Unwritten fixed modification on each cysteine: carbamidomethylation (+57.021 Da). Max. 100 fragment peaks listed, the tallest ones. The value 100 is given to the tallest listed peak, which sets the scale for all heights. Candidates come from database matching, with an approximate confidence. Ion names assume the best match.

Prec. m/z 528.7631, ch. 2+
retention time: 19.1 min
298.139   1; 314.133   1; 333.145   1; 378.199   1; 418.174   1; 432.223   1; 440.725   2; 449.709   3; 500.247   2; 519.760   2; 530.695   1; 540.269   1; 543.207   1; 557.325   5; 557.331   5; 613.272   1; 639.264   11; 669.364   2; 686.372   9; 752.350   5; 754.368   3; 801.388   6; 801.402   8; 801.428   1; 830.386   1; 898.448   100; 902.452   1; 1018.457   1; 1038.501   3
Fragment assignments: 298.139 (internal PEA) | 314.133 (internal TPD) | 440.725 (y8-18(2+)) | 500.247 (y9(2+)) | 519.760 (prec-18(2+)) | 557.331 (y5) | 639.264 (internal PDEPEA) | 686.372 (y6) | 801.402 (y7) | 898.448 (y8)
Interpretation: GTPDEPEAIK [99%]
Modified residues: none
Formula: C45H73N11O18
Mass error: -1.8 ppm
Bonds covered: 5 of 9
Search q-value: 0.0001
From protein: UDP-N-acetylenolpyruvoylglucosamine reductase (murB, B8H085)
Neutral mass: 1055.512 Da
Peptide ends: one end was not made by the enzyme

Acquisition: The sample analysed here came from Caulobacter vibrioides NA1000. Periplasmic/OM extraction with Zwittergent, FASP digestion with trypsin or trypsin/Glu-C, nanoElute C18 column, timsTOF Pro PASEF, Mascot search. The sample was digested using trypsin. Run on timsTOF Pro.